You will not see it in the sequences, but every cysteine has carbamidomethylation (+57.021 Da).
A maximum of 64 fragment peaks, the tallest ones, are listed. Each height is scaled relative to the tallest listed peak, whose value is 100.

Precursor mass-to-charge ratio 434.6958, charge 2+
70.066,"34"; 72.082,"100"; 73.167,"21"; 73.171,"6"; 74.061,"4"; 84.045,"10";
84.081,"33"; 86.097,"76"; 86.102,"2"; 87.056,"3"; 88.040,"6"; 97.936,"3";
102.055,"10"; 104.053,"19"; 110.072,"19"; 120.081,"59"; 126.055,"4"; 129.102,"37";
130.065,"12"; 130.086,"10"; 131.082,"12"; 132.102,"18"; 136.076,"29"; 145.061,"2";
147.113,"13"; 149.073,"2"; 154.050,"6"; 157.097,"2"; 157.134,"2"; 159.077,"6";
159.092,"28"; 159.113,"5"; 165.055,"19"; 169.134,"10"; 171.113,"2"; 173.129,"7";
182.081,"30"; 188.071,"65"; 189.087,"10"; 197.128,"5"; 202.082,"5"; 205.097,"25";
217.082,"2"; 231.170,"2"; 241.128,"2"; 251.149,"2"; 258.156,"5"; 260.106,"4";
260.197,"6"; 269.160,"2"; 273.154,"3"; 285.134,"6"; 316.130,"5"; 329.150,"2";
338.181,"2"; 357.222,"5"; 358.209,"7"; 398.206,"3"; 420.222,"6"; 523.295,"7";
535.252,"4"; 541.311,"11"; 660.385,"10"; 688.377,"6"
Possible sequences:
- KGSFDEW (0.90)
Precursor error: +0.9 ppm
Share of listed intensity explained: 22%
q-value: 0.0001
Stretches of unproven order: K1-S3
Fragment annotation: 84.045 -> immonium E-H2O | 84.081 -> immonium K-NH3 | 88.040 -> immonium D | 102.055 -> immonium E | 120.081 -> immonium F | 159.092 -> immonium W | 205.097 -> y1 | 273.154 -> b3 | 316.130 -> y2-H2O | 420.222 -> b4 | 535.252 -> b5

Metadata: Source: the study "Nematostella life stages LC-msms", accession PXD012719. The sample derives from Nematostella vectensis. Protein cleavage by trypsin. Instrument and fragmentation method: Q Exactive, HCD.